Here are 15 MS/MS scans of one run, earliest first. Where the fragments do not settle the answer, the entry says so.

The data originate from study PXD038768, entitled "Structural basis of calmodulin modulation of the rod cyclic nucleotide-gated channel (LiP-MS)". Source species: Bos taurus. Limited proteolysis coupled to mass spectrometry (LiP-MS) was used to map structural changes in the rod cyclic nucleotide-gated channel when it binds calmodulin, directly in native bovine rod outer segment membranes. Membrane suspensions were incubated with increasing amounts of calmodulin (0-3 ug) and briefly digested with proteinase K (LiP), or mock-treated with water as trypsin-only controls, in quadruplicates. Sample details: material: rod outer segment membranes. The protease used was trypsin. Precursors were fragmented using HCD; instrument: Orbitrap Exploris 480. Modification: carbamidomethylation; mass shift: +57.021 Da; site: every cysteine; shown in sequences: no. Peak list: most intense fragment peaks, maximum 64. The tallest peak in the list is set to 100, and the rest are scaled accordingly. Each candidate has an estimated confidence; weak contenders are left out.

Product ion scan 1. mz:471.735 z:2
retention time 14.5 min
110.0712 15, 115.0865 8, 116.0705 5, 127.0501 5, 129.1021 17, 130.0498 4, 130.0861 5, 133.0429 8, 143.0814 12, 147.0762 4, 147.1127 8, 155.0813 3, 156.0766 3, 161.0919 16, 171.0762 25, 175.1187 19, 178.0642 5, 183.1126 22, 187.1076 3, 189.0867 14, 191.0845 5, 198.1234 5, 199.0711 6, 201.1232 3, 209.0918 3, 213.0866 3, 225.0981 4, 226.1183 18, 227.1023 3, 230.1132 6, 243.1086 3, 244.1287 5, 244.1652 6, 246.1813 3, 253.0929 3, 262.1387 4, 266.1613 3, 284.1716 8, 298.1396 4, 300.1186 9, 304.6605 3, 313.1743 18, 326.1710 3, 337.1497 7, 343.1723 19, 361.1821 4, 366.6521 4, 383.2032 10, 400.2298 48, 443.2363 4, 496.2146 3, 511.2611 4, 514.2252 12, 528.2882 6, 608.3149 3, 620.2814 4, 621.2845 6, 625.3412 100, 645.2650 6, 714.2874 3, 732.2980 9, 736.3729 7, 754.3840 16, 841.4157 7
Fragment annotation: y1 = 175.1187, y3 = 400.2298, y4 = 528.2882, y5 = 625.3412, y5++ = 313.1743, y6 = 754.3840, y7 = 841.4157, b2 = 189.0867, y3-NH3 = 383.2032, y4-NH3 = 511.2611, y5-NH3 = 608.3149, y5-NH3++ = 304.6605, y6-H2O = 736.3729, b2-H2O = 171.0762, b3-H2O = 300.1186, a2 = 161.0919, internal-PQ-CO = 198.1234, internal-EP-H2O = 209.0918, internal-PQ = 226.1183, internal-EP = 227.1023
Candidate peptides:
- TSEPQPQR 99%
Mods: none; Formula: C38H63N13O15; Calculated mass: 941.4567 Da; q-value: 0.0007; Taxon: Bos taurus; Neutral mass: 941.455 Da; Specificity: one end was not made by the enzyme; Order not fixed by the main ion series: P6-Q7

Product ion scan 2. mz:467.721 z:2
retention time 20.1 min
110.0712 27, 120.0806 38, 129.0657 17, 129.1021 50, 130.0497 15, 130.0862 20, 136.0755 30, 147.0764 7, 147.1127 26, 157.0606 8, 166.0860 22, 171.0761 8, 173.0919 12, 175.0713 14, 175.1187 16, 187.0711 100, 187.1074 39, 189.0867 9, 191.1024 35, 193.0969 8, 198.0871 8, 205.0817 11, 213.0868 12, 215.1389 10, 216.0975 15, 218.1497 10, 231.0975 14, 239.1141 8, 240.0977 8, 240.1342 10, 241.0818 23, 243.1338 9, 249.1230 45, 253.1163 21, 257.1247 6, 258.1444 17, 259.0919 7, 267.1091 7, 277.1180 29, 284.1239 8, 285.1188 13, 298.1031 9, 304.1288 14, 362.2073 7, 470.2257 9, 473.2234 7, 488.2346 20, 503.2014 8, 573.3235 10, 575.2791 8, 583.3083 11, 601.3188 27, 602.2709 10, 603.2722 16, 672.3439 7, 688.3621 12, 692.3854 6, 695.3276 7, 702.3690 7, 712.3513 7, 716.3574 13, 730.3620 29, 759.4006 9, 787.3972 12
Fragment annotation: b2 = 259.0919, b4 = 473.2234, b5 = 601.3188, y1-H2O = 130.0497, b2-H2O = 241.0818, b5-H2O = 583.3083, a2 = 231.0975, a5 = 573.3235
Candidate peptides:
- EEITKDAE 75%
- something unlisted 25%
Neutral mass: 933.427 Da

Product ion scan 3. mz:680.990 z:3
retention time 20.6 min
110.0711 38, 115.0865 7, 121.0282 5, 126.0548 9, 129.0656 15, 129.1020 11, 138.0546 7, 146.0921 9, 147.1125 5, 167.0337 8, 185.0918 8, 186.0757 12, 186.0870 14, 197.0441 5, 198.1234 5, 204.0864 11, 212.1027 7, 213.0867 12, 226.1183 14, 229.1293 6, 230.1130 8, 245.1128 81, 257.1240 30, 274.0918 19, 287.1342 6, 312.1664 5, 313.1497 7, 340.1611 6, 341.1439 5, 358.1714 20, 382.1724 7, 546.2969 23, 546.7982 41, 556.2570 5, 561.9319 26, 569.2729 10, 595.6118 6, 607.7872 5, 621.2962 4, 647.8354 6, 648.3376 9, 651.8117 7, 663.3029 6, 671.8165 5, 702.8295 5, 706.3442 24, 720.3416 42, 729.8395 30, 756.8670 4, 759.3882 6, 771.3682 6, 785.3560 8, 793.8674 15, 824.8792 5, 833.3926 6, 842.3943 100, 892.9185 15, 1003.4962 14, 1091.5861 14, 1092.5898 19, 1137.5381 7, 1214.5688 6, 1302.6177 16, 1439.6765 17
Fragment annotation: y2 = 245.1128, y3 = 382.1724, y6 = 621.2962, y9 = 1003.4962, y14++ = 729.8395, y15++ = 793.8674, y16++ = 842.3943, y17++ = 892.9185, y17+++ = 595.6118, b2 = 129.0656, b3 = 257.1240, b4 = 358.1714, y15-NH3++ = 785.3560, y16-H2O++ = 833.3926, b4-H2O = 340.1611, b4-NH3 = 341.1439, a3 = 229.1293, internal-GQ = 186.0870, internal-PQ-CO = 198.1234, internal-QT-H2O = 212.1027, internal-PQ = 226.1183, internal-QT = 230.1130, internal-GQT = 287.1342, imm(H) = 110.0711
Candidate peptides:
- AGQTPQGSSSHPREPAAHPE 90%
Mods: none; Formula: C84H129N29O31; Calculated mass: 2039.9409 Da; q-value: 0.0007; Taxon: Bos taurus; Neutral mass: 2039.948 Da; Specificity: one end was not made by the enzyme; Order not fixed by the main ion series: A1-G2, G7-H11, P12-E14, P15-A17, P19-E20

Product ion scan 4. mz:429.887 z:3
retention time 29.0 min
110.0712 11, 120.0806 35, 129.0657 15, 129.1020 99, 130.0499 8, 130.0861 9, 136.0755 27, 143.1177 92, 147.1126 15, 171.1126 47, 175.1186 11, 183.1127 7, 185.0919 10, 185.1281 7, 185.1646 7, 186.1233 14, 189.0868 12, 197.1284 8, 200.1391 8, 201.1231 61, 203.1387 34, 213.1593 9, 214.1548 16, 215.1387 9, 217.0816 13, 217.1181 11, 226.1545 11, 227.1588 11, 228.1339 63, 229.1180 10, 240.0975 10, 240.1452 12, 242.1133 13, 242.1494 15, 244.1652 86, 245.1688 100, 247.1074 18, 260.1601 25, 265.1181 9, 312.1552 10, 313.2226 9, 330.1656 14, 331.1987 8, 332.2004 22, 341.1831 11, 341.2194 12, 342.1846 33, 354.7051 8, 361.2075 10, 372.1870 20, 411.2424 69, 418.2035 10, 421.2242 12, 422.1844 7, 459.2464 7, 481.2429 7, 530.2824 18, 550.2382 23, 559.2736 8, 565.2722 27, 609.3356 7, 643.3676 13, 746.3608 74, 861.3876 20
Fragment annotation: y1 = 175.1186, y3 = 422.1844, y4 = 550.2382, y6 = 746.3608, y7 = 861.3876, y10++ = 559.2736, b2 = 171.1126, b3 = 242.1494, a2 = 143.1177, a3 = 214.1548, internal-DPV = 312.1552, internal-KDP = 341.1831, internal-AGKD = 372.1870
Candidate peptides:
- GLAGKDPVQCSR 99%
Mods: only the fixed ones; Formula: C52H90N18O18S; Calculated mass: 1286.6401 Da; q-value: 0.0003; Taxon: Bos taurus; Neutral mass: 1286.639 Da; Specificity: one end was not made by the enzyme; Order not fixed by the main ion series: G1-L2, G4-K5, P7-V8, C10-S11

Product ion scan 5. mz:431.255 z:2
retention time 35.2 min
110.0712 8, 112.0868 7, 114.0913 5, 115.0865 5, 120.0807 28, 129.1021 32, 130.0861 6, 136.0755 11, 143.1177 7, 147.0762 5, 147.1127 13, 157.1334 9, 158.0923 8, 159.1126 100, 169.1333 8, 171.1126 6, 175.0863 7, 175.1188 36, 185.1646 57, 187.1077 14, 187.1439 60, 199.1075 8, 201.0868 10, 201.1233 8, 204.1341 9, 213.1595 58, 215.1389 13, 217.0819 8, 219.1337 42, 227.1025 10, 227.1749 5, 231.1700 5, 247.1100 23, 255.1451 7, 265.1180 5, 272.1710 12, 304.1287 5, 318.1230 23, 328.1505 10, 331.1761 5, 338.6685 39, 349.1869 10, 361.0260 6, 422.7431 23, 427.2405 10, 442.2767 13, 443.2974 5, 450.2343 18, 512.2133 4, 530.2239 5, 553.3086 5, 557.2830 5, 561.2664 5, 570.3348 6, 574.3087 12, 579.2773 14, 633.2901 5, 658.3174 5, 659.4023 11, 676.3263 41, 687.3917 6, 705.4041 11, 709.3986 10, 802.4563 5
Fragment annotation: y1 = 175.1188, y6 = 705.4041, b4 = 427.2405, b5 = 574.3087, b6 = 687.3917, y1-NH3 = 158.0923, b5-NH3 = 557.2830, a6 = 659.4023, parent-NH3++ = 422.7431, imm(R-NH3) = 112.0868, imm(F) = 120.0807
Candidate peptides:
- RGNVFLR 45%
- RAAQFLR 20%
- something unlisted 35%
More than one peptide fits the precursor and some of the fragments.
Neutral mass: 860.495 Da

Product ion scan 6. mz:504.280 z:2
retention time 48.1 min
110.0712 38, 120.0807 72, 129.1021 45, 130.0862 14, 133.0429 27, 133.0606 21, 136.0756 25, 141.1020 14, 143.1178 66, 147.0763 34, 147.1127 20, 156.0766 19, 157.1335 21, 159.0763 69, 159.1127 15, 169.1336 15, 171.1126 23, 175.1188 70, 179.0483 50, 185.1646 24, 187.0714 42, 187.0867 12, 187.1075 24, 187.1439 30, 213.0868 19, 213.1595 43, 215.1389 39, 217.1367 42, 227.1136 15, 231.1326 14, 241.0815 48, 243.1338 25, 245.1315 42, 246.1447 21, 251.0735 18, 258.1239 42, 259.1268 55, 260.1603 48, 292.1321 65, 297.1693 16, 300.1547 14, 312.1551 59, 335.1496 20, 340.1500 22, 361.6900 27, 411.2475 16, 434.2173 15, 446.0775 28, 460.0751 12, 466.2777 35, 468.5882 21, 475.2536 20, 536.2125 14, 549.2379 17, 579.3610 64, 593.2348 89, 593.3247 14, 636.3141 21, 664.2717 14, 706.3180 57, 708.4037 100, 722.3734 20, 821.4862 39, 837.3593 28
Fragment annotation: y1 = 175.1188, y3 = 466.2777, y4 = 579.3610, y5 = 708.4037, y6 = 821.4862, y6++ = 411.2475, b2 = 187.0714, b3 = 300.1547, a2 = 159.0763, imm(Y) = 136.0756
Candidate peptides:
- DALEIYKR 70%
- something unlisted 30%
Neutral mass: 1006.545 Da

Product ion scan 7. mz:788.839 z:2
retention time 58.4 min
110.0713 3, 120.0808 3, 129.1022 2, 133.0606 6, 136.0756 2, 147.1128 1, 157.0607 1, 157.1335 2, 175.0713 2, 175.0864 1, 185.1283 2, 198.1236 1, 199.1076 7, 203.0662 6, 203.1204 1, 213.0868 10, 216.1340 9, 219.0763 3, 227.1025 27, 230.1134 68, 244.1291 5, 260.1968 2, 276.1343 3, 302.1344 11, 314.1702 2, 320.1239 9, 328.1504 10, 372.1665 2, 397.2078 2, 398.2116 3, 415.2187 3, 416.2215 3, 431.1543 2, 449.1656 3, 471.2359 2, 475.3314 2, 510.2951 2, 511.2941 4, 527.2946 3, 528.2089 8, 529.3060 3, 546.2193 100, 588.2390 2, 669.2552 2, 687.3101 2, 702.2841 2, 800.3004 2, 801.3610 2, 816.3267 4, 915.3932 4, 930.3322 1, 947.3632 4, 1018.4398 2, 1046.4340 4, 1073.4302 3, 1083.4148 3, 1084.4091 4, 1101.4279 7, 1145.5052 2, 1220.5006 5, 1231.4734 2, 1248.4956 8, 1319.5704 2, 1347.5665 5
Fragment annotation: y1 = 133.0606, y2 = 230.1134, b2 = 203.0662, b3 = 302.1344, b10 = 1101.4279, b11 = 1248.4956, b12 = 1347.5665, y2-NH3 = 213.0868, b10-H2O = 1083.4148, b10-NH3 = 1084.4091, b11-NH3 = 1231.4734, a2 = 175.0713, a10 = 1073.4302, a11 = 1220.5006, a12 = 1319.5704, internal-SHF = 372.1665, internal-SHFV = 471.2359, imm(H) = 110.0713, imm(F) = 120.0808
Candidate peptides:
- SDVMNNSESHFVPN 75%
- something unlisted 25%
Neutral mass: 1575.663 Da

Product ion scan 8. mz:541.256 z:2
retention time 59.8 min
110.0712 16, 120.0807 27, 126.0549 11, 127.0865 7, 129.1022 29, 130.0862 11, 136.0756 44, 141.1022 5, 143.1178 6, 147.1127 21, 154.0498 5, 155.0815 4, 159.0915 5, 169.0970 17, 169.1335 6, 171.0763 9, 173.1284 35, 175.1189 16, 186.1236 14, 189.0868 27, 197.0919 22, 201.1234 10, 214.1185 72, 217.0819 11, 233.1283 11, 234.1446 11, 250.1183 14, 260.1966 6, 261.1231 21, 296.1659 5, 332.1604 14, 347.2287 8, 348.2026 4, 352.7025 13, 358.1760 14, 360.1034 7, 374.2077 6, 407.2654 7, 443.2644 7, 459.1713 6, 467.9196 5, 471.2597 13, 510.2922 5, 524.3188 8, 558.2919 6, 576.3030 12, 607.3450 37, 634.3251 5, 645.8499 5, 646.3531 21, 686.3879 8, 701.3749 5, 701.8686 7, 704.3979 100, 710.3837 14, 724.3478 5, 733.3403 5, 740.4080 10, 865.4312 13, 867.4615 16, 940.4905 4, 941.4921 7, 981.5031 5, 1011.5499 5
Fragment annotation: y1 = 147.1127, y2 = 260.1966, y3 = 407.2654, y7 = 865.4312, b2 = 217.0819, y1-H2O = 129.1022, y1-NH3 = 130.0862, a2 = 189.0868, imm(F) = 120.0807
Candidate peptides:
- SEDEDVFLK 60%
- something unlisted 40%
Neutral mass: 1080.497 Da

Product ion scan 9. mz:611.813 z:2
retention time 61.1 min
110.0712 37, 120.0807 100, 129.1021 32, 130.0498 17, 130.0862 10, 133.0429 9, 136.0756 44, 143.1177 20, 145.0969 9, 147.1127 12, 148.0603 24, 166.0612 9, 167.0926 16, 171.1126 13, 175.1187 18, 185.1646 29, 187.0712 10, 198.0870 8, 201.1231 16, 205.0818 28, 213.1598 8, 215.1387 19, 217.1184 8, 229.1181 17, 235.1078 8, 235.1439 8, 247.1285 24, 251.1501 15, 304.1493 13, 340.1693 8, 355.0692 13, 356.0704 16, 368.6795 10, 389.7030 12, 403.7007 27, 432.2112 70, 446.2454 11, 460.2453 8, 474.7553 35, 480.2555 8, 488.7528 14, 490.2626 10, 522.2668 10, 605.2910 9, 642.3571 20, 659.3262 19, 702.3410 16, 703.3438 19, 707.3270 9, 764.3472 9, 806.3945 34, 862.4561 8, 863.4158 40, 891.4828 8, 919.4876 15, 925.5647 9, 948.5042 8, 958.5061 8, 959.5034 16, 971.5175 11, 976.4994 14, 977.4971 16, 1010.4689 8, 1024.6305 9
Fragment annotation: y2 = 205.0818, y3 = 304.1493, y9 = 1010.4689, b2 = 213.1598, b7 = 806.3945, b7++ = 403.7007, b8++ = 460.2453, y2-H2O = 187.0712, a2 = 185.1646, imm(H) = 110.0712, imm(F) = 120.0807
Candidate peptides:
- VIHDHFGIVEG 45%
- something unlisted 55%
Neutral mass: 1221.611 Da

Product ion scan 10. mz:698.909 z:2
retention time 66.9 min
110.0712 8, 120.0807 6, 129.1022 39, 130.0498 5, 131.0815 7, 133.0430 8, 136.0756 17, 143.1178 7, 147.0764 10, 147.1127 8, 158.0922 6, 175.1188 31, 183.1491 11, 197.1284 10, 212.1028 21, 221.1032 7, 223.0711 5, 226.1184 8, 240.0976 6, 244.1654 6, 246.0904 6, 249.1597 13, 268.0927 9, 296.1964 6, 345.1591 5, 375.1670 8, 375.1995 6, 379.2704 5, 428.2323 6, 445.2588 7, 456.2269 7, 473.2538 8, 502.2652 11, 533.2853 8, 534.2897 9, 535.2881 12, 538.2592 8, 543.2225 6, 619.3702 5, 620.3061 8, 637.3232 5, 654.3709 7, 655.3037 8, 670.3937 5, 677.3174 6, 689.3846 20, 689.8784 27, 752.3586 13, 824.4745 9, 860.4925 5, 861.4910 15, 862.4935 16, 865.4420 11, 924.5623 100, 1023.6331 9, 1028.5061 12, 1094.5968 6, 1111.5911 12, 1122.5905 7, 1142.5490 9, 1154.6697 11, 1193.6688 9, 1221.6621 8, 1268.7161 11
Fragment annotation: y1 = 175.1188, y8 = 924.5623, y9 = 1023.6331, y10 = 1154.6697, y11 = 1268.7161, b4 = 473.2538, y1-NH3 = 158.0922, b2-NH3 = 226.1184, b4-NH3 = 456.2269, a4 = 445.2588, internal-NMV = 345.1591
Candidate peptides:
- KNMVPQQALVIR 90%
Mods: none; Formula: C61H109N19O16S; Calculated mass: 1395.8020 Da; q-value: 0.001; Neutral mass: 1395.803 Da; Specificity: one end was not made by the enzyme; Order not fixed by the main ion series: P5-I11

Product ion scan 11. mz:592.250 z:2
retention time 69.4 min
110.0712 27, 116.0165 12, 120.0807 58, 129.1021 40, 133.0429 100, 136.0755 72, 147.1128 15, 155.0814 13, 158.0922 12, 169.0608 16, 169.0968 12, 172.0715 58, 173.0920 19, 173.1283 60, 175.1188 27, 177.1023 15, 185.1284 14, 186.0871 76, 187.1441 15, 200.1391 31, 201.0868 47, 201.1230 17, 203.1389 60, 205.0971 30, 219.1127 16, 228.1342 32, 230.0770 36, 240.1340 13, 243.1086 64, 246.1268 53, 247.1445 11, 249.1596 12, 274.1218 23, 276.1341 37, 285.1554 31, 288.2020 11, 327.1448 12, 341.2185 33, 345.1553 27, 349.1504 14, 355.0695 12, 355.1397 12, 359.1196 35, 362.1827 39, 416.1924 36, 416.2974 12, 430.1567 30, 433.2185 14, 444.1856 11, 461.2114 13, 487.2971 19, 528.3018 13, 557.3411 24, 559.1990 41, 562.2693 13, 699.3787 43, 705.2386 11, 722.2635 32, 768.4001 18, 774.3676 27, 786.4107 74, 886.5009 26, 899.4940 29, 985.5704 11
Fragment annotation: y2 = 203.1389, b2 = 230.0770, b3 = 359.1196, b4 = 430.1567, b5 = 559.1990, b6 = 722.2635, y2-H2O = 185.1284, b6-NH3 = 705.2386, imm(C(cam)) = 133.0429, imm(Y) = 136.0755
Candidate peptides:
- NDEAEYVCIA 99%
Mods: only the fixed ones; Formula: C49H74N12O20S; Calculated mass: 1182.4863 Da; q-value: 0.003; Taxon: Bos taurus; Neutral mass: 1182.485 Da; Specificity: one end was not made by the enzyme; Order not fixed by the main ion series: N1-D2, V7-C8, I9-A10

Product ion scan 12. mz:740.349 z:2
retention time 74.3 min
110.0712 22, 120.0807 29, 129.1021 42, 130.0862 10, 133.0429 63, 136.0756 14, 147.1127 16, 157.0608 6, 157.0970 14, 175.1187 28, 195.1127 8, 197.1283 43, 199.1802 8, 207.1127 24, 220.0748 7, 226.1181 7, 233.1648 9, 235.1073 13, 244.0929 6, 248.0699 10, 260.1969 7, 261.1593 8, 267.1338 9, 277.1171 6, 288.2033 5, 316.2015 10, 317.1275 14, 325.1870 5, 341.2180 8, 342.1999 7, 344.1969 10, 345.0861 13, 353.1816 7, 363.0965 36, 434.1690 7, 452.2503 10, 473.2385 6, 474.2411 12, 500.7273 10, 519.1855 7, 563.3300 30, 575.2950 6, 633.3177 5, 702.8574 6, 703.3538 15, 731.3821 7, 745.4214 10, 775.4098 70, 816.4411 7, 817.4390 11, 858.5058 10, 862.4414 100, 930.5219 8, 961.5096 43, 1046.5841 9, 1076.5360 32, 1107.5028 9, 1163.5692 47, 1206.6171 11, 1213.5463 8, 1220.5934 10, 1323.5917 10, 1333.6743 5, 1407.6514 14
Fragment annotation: y1 = 175.1187, y2 = 288.2033, y4 = 563.3300, y6 = 775.4098, y7 = 862.4414, y8 = 961.5096, y9 = 1076.5360, y10 = 1163.5692, y11 = 1323.5917, b2 = 157.0970, b3 = 317.1275, b5 = 519.1855, a2 = 129.1021, internal-CS-CO = 220.0748, internal-CS = 248.0699, internal-CSD-H2O = 345.0861, internal-CSD = 363.0965, imm(F) = 120.0807, imm(C(cam)) = 133.0429
Candidate peptides:
- GVCSDVSPDFQLR 99%
Mods: only the fixed ones; Formula: C62H98N18O22S; Calculated mass: 1478.6824 Da; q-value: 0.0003; Taxon: Bos taurus; Neutral mass: 1478.683 Da; Specificity: one end was not made by the enzyme; Order not fixed by the main ion series: G1-V2, P8-D9, F10-Q11

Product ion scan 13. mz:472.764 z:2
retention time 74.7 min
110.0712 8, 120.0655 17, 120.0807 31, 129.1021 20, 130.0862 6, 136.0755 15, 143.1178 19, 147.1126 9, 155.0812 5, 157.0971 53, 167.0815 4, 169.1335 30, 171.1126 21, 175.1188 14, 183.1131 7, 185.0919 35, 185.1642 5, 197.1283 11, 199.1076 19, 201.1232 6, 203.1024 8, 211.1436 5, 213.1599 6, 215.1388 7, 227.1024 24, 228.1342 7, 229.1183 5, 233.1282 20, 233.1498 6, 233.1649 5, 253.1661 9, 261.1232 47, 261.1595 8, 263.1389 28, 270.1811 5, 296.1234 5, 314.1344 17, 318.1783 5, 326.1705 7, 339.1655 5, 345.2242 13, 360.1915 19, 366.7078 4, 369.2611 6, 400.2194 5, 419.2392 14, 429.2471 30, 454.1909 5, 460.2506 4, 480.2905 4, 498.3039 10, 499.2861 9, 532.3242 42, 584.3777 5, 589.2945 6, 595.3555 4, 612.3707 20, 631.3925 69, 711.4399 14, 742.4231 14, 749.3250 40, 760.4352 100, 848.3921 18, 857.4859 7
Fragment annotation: y2 = 263.1389, y3 = 419.2392, y4 = 532.3242, y5 = 631.3925, y6 = 760.4352, y7 = 857.4859, y7++ = 429.2471, b2 = 185.0919, b3 = 314.1344, y6-H2O = 742.4231, b2-H2O = 167.0815, b3-H2O = 296.1234, a2 = 157.0971, internal-VL-CO = 185.1642, internal-PE-CO = 199.1076, internal-EV-CO = 201.1232, internal-VL = 213.1599, internal-PE = 227.1024, internal-EV = 229.1183, internal-PEV = 326.1705, internal-VLR = 369.2611, internal-EVLR = 498.3039, internal-PEVLR = 595.3555, imm(F) = 120.0807
Candidate peptides:
- SPEVLRPF 99%
Mods: none; Formula: C44H69N11O12; Calculated mass: 943.5127 Da; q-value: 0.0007; Taxon: Bos taurus; Neutral mass: 943.513 Da; Specificity: one end was not made by the enzyme; Order not fixed by the main ion series: P7-F8

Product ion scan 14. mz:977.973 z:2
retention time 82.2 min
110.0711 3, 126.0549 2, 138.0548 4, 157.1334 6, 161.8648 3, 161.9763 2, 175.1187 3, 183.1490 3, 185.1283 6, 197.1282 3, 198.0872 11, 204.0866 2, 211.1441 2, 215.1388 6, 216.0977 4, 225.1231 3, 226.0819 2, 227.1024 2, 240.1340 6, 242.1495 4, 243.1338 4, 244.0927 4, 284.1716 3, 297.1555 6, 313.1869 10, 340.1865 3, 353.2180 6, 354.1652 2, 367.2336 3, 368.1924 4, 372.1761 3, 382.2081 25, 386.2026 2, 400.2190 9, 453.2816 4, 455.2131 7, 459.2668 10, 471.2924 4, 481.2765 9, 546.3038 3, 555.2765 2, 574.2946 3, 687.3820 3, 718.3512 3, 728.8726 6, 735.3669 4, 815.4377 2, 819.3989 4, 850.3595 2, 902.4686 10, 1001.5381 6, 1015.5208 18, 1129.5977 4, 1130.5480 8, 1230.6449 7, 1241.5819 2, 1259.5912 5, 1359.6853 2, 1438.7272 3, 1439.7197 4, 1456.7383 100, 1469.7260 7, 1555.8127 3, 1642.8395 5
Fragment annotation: y2 = 284.1716, y4 = 546.3038, y6 = 718.3512, y7 = 819.3989, y9 = 1015.5208, y10 = 1130.5480, y11 = 1259.5912, y13 = 1469.7260, y13++ = 735.3669, b2 = 243.1338, b3 = 372.1761, y11-H2O = 1241.5819, b2-H2O = 225.1231, b3-H2O = 354.1652, a2 = 215.1388, imm(H) = 110.0711
Candidate peptides:
- EIENPLEDPVTGDYVHK 99%
Mods: none; Formula: C86H131N21O31; Calculated mass: 1953.9320 Da; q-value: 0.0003; Taxon: Bos taurus; Neutral mass: 1953.931 Da; Specificity: one end was not made by the enzyme; Order not fixed by the main ion series: E1-I2, P5-L6, P9-V10, G12-D13, Y14-V15, H16-K17

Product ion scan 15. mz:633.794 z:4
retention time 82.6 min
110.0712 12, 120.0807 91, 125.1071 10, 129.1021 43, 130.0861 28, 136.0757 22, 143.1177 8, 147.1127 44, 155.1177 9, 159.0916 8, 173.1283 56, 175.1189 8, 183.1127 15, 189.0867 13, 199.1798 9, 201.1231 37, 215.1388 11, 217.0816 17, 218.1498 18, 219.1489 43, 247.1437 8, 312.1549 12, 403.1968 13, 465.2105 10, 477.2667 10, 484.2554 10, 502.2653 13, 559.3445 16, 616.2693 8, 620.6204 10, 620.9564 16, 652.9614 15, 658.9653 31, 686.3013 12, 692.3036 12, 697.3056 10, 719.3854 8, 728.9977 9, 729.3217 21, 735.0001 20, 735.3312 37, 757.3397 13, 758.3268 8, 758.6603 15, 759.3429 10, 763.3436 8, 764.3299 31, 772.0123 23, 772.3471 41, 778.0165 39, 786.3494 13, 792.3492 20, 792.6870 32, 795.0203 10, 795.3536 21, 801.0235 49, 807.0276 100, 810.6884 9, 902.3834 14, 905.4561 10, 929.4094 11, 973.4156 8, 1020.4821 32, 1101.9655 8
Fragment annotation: y1 = 147.1127, y2 = 218.1498, y5 = 477.2667, y15++ = 759.3429, y18+++ = 620.6204, y19+++ = 658.9653, y20+++ = 697.3056, y21+++ = 735.0001, y22+++ = 778.0165, y23+++ = 807.0276, b2 = 201.1231, y1-H2O = 129.1021, y1-NH3 = 130.0861, b2-H2O = 183.1127, b3-H2O = 312.1549, a2 = 173.1283, imm(F) = 120.0807, y18+++ 13C = 620.9564, y21+++ 13C = 735.3312
Candidate peptides:
- LSELDDRADALQAGASQFETSAAK plus a calcium ion in place of two protons (+37.947 Da), site not determined 40%
- something unlisted 60%
Neutral mass: 2531.147 Da